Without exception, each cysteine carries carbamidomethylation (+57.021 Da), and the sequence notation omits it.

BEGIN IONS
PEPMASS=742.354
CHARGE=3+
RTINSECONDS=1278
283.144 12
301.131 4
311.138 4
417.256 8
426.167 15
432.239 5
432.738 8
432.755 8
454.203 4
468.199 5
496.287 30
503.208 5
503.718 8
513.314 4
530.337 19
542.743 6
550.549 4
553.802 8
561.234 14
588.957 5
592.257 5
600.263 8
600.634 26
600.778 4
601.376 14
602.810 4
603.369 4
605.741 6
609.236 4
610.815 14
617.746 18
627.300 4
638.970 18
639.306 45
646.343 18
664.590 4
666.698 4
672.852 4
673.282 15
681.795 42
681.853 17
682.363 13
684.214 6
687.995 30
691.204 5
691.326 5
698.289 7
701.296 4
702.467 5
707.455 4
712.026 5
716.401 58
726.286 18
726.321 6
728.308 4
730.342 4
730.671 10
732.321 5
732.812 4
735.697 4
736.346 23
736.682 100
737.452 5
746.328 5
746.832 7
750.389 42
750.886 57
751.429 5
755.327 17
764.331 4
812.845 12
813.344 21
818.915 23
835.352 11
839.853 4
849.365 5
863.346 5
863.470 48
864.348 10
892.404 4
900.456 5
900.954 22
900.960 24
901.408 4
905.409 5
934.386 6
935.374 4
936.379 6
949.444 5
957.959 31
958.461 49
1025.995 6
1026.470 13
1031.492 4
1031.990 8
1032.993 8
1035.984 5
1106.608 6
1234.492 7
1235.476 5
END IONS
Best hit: YFDYHHAANDKFDAINKR (confidence 0.99)
Mods: none | Share of listed intensity explained: 70% | Bonds covered: 15 of 17 | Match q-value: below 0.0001 | From protein: Carboxypeptidase Q (NU08_3908, A0A444VUU4) | Precursor neutral mass: 2224.040 Da | Residues whose order the peaks leave open: N16-R18
Fragment assignments: a2 283.144, internal YH 301.131, b2 311.138, y3 417.256, b3 426.167, y7^2 432.239, y8^2 496.287, b8^2 503.208, y4-NH3 513.314, y4 530.337, y9^2 553.802, y15^3 600.634, y5 601.376, b10-NH3^2 609.236, y10^2 610.815, b10^2 617.746, y11^2 646.343, y12-H2O^2 672.852, b11-NH3^2 673.282, b11^2 681.795, y12^2 681.853, y17^3 687.995, a5 698.289, y6 716.401, b5 726.286, precursor-H2O^3 736.346, precursor-NH3^3 736.682, b12-H2O^2 746.328, b12-H2O^2 isotope 746.832, y13^2 750.389, y13^2 isotope 750.886, b12^2 755.327, b13^2 812.845, b13^2 isotope 813.344, y14^2 818.915, a6 835.352, b14-NH3^2 839.853, b6 863.346, y7 863.470, y15^2 900.456, b7 934.386, y16-NH3^2 949.444, y16^2 957.959, y16^2 isotope 958.461, y17^2 1031.492, y17^2 isotope 1031.990, y9 1106.608, b10 1234.492

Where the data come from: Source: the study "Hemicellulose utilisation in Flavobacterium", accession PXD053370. The biological source of the sample is Flavobacterium sp. F52. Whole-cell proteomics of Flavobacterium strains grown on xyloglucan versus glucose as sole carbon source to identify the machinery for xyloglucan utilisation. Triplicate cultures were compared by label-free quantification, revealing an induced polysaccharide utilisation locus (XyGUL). Sample conditions: material: whole cells; medium: minimal A medium with glucose. Digestion was done with trypsin. Instrument used: Orbitrap Fusion.